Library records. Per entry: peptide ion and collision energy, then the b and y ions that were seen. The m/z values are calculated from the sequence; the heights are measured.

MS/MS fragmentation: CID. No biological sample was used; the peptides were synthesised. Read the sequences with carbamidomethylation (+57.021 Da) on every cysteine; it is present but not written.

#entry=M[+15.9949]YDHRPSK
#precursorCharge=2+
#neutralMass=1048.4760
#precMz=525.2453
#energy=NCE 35
mass & rel_int & label \\
234.145 & 4 & y2 \\
244.153 & 2 & y4^2+ \\
311.106 & 35 & b2 \\
312.682 & 13 & y5^2+ \\
331.198 & 25 & y3 \\
360.150 & 1 & b5^2+ \\
370.196 & 6 & y6^2+ \\
408.677 & 3 & b6^2+ \\
426.133 & 53 & b3 \\
452.193 & 17 & b7^2+ \\
487.299 & 14 & y4 \\
563.192 & 8 & b4 \\
624.358 & 100 & y5 \\
719.293 & 33 & b5 \\
739.385 & 22 & y6 \\
816.346 & 1 & b6 \\
902.448 & 5 & y7 \\
903.378 & 6 & b7 \\

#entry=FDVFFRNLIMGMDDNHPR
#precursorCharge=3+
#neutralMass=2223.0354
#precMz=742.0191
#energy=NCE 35
mass & rel_int & label \\
262.140 & 8 & y4^2+ \\
263.103 & 9 & b2 \\
272.172 & 40 & y2 \\
319.654 & 10 & y5^2+ \\
362.171 & 9 & b3 \\
377.167 & 4 & y6^2+ \\
409.231 & 13 & y3 \\
442.688 & 9 & y7^2+ \\
471.198 & 28 & y8^2+ \\
509.239 & 4 & b4 \\
520.272 & 29 & b8^2+ \\
523.274 & 22 & y4 \\
536.719 & 39 & y9^2+ \\
576.814 & 18 & b9^2+ \\
593.261 & 10 & y10^2+ \\
638.300 & 26 & y5 \\
642.334 & 10 & b10^2+ \\
649.803 & 10 & y11^2+ \\
656.308 & 10 & b5 \\
670.845 & 12 & b11^2+ \\
706.824 & 13 & y12^2+ \\
736.365 & 6 & b12^2+ \\
753.327 & 51 & y6 \\
784.875 & 10 & y13^2+ \\
812.409 & 10 & b6 \\
851.392 & 4 & b14^2+ \\
858.409 & 29 & y14^2+ \\
884.368 & 21 & y7 \\
908.413 & 7 & b15^2+ \\
926.452 & 17 & b7 \\
931.943 & 49 & y15^2+ \\
941.389 & 100 & y8 \\
976.943 & 82 & b16^2+ \\
981.477 & 28 & y16^2+ \\
1038.991 & 6 & y17^2+ \\
1039.536 & 47 & b8 \\
1072.430 & 96 & y9 \\
1152.620 & 47 & b9 \\
1185.514 & 11 & y10 \\
1283.661 & 14 & b10 \\
1298.598 & 1 & y11 \\
1340.682 & 5 & b11 \\
1471.723 & 2 & b12 \\
1586.749 & 3 & b13 \\
1701.776 & 2 & b14 \\
1815.819 & 1 & b15 \\

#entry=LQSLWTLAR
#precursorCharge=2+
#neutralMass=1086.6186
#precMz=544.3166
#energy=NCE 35
mass & rel_int & label \\
175.119 & 1 & y1 \\
242.150 & 29 & b2 \\
246.156 & 4 & y2 \\
329.182 & 7 & b3 \\
359.240 & 4 & y3 \\
380.229 & 1 & y6^2+ \\
423.745 & 1 & y7^2+ \\
442.266 & 5 & b4 \\
460.288 & 16 & y4 \\
487.775 & 6 & y8^2+ \\
628.345 & 6 & b5 \\
646.367 & 29 & y5 \\
729.393 & 2 & b6 \\
759.451 & 10 & y6 \\
842.477 & 3 & b7 \\
846.483 & 100 & y7 \\
913.514 & 2 & b8 \\
974.542 & 1 & y8 \\